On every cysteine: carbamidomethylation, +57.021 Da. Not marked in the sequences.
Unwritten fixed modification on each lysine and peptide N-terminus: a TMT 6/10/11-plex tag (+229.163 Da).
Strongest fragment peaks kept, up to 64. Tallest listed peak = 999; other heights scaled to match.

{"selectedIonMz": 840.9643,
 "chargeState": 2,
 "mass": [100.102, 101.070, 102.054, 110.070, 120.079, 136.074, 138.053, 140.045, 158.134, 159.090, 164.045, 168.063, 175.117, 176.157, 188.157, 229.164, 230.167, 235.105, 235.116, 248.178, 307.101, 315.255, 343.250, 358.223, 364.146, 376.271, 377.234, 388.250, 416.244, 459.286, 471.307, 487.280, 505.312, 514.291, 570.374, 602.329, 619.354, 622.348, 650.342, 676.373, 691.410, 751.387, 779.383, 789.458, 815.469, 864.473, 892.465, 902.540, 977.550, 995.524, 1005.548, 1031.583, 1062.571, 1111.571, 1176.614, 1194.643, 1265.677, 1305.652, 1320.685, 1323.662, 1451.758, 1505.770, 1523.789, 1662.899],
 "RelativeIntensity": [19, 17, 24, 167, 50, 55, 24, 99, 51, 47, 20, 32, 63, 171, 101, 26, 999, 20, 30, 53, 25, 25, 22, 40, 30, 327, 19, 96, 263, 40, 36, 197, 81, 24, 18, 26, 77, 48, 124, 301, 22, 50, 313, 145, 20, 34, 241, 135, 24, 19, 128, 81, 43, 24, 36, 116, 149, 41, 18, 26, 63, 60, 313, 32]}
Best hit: WAYELIGNEK (99%)
Elemental formula: C73[13C]8H123N15[15N]2O21
Calculated mass: 1679.9289 Da
Precursor error: -8.8 ppm
Intensity explained: 71%
Cleavages seen: 9 of 9
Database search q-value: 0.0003
Source protein: Acetyl-CoA carboxylase (NEMVEDRAFT_v1g20079, A7RXZ3)
Position in protein: 39-48
Observed mass: 1679.914 Da
Marked peaks:
immonium E: 102.054
immonium Y: 136.074
immonium W: 159.090
whole tag: 230.167
int AY: 235.105
int AYE: 364.146
y1: 376.271
a1: 388.250
b1: 416.244
a2: 459.286
b2: 487.280
y2: 505.312
y3-NH3: 602.329
y3: 619.354
a3: 622.348
b3: 650.342
y4: 676.373
a4: 751.387
b4: 779.383
y5: 789.458
a5: 864.473
b5: 892.465
y6: 902.540
a6: 977.550
b6: 1005.548
y7: 1031.583
b7: 1062.571
b8: 1176.614
y8: 1194.643
y9: 1265.677
b9: 1305.652

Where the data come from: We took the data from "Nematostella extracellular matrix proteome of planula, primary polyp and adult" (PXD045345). The origin of the sample is Nematostella vectensis. Experimental condition: material: decellularized mesoglea (extracellular matrix). Proteins were digested with trypsin. Source instrument: Q Exactive.